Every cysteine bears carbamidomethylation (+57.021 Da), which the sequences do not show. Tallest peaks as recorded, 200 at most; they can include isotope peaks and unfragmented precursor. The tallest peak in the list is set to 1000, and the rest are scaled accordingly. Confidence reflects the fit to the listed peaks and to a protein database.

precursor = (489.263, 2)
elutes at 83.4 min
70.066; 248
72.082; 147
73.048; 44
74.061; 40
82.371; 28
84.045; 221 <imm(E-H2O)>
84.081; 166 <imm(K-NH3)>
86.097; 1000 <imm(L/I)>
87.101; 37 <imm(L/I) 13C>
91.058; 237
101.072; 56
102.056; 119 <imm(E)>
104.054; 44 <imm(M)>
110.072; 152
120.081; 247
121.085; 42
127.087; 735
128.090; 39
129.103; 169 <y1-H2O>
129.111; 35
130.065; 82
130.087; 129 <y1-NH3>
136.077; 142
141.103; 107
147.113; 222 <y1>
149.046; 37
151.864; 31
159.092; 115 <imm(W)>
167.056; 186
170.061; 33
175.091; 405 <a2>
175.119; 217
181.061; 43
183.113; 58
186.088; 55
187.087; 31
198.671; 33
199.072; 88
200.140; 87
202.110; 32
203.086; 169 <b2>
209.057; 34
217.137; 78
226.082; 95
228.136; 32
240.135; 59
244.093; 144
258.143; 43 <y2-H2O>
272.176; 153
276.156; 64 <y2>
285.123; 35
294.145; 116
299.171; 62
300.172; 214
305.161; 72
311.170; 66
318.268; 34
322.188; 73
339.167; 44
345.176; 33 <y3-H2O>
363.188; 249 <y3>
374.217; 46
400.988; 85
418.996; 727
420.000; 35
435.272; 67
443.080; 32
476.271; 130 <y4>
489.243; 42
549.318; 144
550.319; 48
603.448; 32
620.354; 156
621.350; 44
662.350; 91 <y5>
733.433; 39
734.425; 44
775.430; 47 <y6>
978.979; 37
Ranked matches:
#1 AMLWLSEK [99%]
Modified residues: none | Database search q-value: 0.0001 | Organism: Homo sapiens | Precursor neutral mass: 976.511 Da

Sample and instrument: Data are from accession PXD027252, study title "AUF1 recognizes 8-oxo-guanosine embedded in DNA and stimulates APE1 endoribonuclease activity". Biological source: Homo sapiens. The protease used was trypsin. Acquisition: HCD on Q Exactive.